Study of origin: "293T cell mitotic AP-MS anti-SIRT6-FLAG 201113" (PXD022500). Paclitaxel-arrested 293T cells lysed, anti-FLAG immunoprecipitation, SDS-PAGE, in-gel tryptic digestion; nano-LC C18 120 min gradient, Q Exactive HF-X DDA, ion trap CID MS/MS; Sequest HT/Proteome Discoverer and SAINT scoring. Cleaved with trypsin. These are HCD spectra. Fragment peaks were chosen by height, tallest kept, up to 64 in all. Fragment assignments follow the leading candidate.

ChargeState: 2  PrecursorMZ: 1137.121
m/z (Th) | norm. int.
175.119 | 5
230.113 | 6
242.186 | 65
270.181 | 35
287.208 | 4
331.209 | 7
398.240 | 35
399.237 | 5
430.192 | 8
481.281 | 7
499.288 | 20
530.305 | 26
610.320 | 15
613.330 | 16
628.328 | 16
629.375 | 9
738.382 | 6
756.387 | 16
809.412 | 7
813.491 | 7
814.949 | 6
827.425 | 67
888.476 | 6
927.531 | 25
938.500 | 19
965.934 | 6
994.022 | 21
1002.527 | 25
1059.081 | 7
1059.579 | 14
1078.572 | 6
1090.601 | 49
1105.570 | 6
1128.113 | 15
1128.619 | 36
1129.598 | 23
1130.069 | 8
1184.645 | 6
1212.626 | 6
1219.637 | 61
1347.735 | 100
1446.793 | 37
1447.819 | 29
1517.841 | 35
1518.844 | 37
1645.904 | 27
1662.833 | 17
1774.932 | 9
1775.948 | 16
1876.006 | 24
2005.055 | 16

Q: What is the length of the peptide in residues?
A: 20 amino acid residues.

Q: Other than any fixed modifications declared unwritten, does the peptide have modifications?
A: Yes, it is modified: carbamidomethylation on the N-terminus.

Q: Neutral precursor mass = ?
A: Multiplying (m/z − 1.00728) by 2 gives a neutral mass of 2272.227 Da.

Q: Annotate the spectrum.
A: 175.12 (y(1)), 331.21 (y(3)), 530.31 (y(5)), 629.38 (y(6)), 813.49 (y(8)), 927.53 (y(9)), 1090.60 (y(10)), 1219.64 (y(11)), 610.32 (y(11)(2+)), 1347.74 (y(12)), 1446.79 (y(13)), 1517.84 (y(14)), 1645.90 (y(15)), 1774.93 (y(16)), 1876.01 (y(17)), 938.50 (y(17)(2+)), 1002.53 (y(18)(2+)), 1059.08 (y(19)(2+)), 270.18 (b(2)), 398.24 (b(3)), 499.29 (b(4)), 628.33 (b(5)), 756.39 (b(6)), 827.43 (b(7)), 814.95 (y(15)-NH3(2+)), 994.02 (y(18)-NH3(2+)), 481.28 (b(4)-H2O), 738.38 (b(6)-H2O), 809.41 (b(7)-H2O), 242.19 (a(2)), 1128.11 (precursor-H2O(2+)), 1128.62 (precursor-NH3(2+)), 230.11 (internal QT), 430.19 (internal TEQA), 1059.58 (y(19)(2+) iso1), 1518.84 (y(14) iso1), 1775.95 (y(16) iso1)

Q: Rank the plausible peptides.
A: [Carbamidomethyl]-VLQTEQAVKEYNALVAQGVR (prob. 90%)

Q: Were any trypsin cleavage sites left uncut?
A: Missed after K9; count 1.

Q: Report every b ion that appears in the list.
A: b2, b3, b4, b5, b6 and b7.

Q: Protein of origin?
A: Mth938 domain-containing protein (AAMDC, Q9H7C9), residues 94 to 113.

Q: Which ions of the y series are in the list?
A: y1, y3, y5, y6, y8, y9, y10, y11, y12, y13, y14, y15, y16, y17, y18 and y19.